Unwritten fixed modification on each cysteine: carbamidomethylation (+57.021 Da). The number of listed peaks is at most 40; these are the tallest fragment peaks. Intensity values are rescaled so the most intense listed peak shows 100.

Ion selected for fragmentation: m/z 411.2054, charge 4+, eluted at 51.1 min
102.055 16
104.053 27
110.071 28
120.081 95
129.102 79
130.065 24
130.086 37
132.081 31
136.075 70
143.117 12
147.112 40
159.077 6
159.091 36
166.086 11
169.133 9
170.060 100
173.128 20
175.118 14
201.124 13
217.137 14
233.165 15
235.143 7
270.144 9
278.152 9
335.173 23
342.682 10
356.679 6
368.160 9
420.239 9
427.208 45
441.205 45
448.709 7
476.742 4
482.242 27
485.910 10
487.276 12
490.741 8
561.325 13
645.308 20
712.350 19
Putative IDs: {"WGTYRPHVYFGMK": "confident, 99%"}
PTMs: none; Elemental formula: C79H108N20O17S; Calculated mass: 1640.7922 Da; Explained intensity: 57%; Backbone bonds with an ion: 6 of 12
Peak assignments: 120.081 [imm F] | 129.102 [y1-H2O] | 136.075 [imm Y] | 441.205 [b7-NH3 2+] | 147.112 [y1] | 130.086 [y1-NH3] | 159.091 [imm W] | 110.071 [imm H] | 482.242 [y4] | 104.053 [imm M] | 335.173 [y3] | 645.308 [y5] | 485.910 [y12 3+] | 278.152 [y2] | 368.160 [internal YFG] | 490.741 [b8-NH3 2+] | 159.077 [internal GT]

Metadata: The sample was sourced from Homo sapiens. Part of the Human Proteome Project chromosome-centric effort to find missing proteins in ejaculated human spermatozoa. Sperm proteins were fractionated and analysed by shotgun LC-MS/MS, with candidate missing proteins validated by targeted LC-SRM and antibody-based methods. Conditions of this sample: material: ejaculated spermatozoa. The peptide ions were fragmented by HCD.